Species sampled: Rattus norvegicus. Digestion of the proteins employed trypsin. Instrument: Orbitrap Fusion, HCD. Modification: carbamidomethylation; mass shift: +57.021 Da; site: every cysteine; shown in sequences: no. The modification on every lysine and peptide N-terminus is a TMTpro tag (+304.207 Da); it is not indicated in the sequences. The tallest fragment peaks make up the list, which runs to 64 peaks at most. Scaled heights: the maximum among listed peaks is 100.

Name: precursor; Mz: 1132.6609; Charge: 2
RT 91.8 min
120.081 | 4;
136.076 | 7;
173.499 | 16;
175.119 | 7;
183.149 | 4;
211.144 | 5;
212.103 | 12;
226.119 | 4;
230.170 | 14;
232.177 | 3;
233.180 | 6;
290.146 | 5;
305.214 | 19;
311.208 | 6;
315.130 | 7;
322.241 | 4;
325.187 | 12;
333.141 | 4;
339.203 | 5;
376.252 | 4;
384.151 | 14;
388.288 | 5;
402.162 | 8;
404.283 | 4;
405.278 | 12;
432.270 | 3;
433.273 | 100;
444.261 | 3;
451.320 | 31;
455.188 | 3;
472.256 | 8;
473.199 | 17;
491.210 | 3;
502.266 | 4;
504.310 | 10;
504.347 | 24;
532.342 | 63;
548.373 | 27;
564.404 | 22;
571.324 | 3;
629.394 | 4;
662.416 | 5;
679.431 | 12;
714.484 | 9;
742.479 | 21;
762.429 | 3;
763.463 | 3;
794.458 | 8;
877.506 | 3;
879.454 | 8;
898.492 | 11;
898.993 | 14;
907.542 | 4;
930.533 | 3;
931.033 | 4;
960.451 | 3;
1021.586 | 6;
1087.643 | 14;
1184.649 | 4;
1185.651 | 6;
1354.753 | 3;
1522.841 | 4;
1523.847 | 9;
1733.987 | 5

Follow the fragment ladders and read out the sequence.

A neutral mass of 2263.307 Da follows from the precursor at m/z 1132.6609 with charge 2+.

For the y series, read from the C-terminus and start from water plus a proton (19.018):
y1 451.320: +432.302 = K(+304.21)
y2 564.404: +113.084 = L/I
y3 679.431: +115.027 = D
y4 794.458: +115.027 = D
y5 907.542: +113.084 = L/I
y6 1021.586: +114.044 = N
y7 1184.649: +163.063 = Y
y9 1354.753: +170.104 = perhaps A + V, or G + L/I (order unknown)
y11 1522.841: +168.088 = perhaps A + P (order unknown)
What is left from the last y ion to MH+: 741.47 = an unresolved gap

Reading from the N-terminal end, the b series starts at a proton (1.007):
b1 433.273: +432.266 = Q with the terminal +304.21
b2 532.342: +99.069 = V
b3 629.394: +97.052 = P
b4 742.479: +113.085 = L/I

Result: QVPL<168.088><170.104>YNLDDLK, incomplete where a mass is shown. Read L as L or I.

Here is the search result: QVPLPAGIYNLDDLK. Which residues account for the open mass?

PA accounts for the 168.088 gap (calc. 168.090).
GI accounts for the 170.104 gap (calc. 170.106).
Calculated mass 2263.307 Da; observed 2263.307 Da.

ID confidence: 99%
Peak identities:
y1+ 451.320
y2+ 564.404
y3+ 679.431
y4+ 794.458
y5+ 907.542
y6+ 1021.586
y7+ 1184.649
y9+ 1354.753
y11+ 1522.841
b1+ 433.273
b2+ 532.342
b3+ 629.394
b4+ 742.479
a1+ 405.278
a2+ 504.347
a4+ 714.484
PL-CO internal 183.149
PL internal 211.144
PAG internal 226.119
LPAG internal 339.203
PAGIY internal 502.266
immonium Y 136.076
whole tag 305.214